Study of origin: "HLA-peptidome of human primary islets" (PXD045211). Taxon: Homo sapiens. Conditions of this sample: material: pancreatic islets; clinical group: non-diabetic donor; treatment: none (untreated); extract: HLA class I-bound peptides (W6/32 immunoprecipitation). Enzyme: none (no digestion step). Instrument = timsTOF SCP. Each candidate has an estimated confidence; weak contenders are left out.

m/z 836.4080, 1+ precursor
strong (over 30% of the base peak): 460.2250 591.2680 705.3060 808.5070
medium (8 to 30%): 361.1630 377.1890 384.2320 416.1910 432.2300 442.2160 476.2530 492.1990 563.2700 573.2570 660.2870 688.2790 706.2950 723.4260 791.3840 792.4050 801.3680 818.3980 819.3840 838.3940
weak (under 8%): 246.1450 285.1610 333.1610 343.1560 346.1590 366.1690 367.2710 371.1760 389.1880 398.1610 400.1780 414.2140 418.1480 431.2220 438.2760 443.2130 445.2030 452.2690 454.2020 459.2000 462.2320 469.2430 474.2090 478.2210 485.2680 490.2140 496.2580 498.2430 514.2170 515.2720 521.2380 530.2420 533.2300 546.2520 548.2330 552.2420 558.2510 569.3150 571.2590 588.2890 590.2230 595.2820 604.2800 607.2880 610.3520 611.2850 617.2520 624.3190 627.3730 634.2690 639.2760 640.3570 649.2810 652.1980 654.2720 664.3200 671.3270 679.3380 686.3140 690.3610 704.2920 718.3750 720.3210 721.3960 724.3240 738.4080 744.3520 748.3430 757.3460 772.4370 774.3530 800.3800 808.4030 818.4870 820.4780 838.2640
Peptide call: ATGMVMNL, probability 0.50 or QM[Oxidation]LAMNI, probability 0.45
Marked peaks (best match):
246.1450,y2
377.1890,y3
476.2530,y4
607.2880,y5
664.3200,y6
361.1630,b4
460.2250,b5
591.2680,b6
705.3060,b7
748.3430,y7-NH3
343.1560,b4-H2O
442.2160,b5-H2O
573.2570,b6-H2O
688.2790,b7-NH3
333.1610,a4
432.2300,a5
563.2700,a6
818.3980,p-H2O
819.3840,p-NH3
389.1880,internal-TGMV
443.2130,b5-H2O+i